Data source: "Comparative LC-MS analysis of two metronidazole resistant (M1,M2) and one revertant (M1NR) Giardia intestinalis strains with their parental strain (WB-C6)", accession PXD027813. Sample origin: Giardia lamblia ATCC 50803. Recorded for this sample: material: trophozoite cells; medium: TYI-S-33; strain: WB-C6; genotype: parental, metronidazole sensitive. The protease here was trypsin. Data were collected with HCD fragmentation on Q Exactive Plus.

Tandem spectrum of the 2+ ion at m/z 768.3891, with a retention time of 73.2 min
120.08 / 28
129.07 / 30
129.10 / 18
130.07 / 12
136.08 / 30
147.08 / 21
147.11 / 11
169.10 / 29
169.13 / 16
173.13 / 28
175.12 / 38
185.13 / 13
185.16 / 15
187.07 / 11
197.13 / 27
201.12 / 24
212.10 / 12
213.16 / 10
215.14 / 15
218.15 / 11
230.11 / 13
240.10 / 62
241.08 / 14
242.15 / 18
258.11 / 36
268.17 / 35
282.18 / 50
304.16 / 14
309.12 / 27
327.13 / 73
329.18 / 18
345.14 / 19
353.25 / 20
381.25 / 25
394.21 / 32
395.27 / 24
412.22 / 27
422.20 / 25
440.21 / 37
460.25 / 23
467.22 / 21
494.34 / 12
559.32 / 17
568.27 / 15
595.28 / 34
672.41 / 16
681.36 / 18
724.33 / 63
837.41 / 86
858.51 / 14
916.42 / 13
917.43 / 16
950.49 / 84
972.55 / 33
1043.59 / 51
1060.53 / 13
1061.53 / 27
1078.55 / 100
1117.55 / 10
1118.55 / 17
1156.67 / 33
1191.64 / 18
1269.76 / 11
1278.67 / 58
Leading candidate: EQSIQLLEQYER (99%)
Modifications: none | Elemental formula: C66H106N18O24 | Calculated monoisotopic mass: 1534.7627 Da | Share of listed intensity explained: 54% | Cleavages seen: 10 of 11 | Protein: Ankyrin repeat protein 1 (GL50803_0015410, A0A644F070) | Residues: 239-250 | Protein's organism: Giardia intestinalis | Observed mass: 1534.764 Da | Residues whose order the peaks leave open: E1-Q2
Annotated peaks: y1 = 175.12; y2 = 304.16; y3 = 467.22; y4 = 595.28; y5 = 724.33; y6 = 837.41; y7 = 950.49; y8 = 1078.55; y9 = 1191.64; y10 = 1278.67; b2 = 258.11; b3 = 345.14; y8-H2O = 1060.53; y8-NH3 = 1061.53; b2-H2O = 240.10; b2-NH3 = 241.08; b3-H2O = 327.13; b4-H2O = 440.21; b5-H2O = 568.27; b6-H2O = 681.36; a2 = 230.11; internal SI-CO = 173.13; internal SI = 201.12; internal IQ = 242.15; internal QSI = 329.18; imm Y = 136.08
Likely interfering peptide: VPALLANSVIVNQAK (2+, m/z 768.96): y1 = 147.11; b2 = 197.13; y2 = 218.15; b3 = 268.17; b4 = 381.25; y4 = 460.25; b5 = 494.34; y5 = 559.32; y6 = 672.41; y8 = 858.51; y9 = 972.55; y10 = 1043.59; y11 = 1156.67; y12 = 1269.76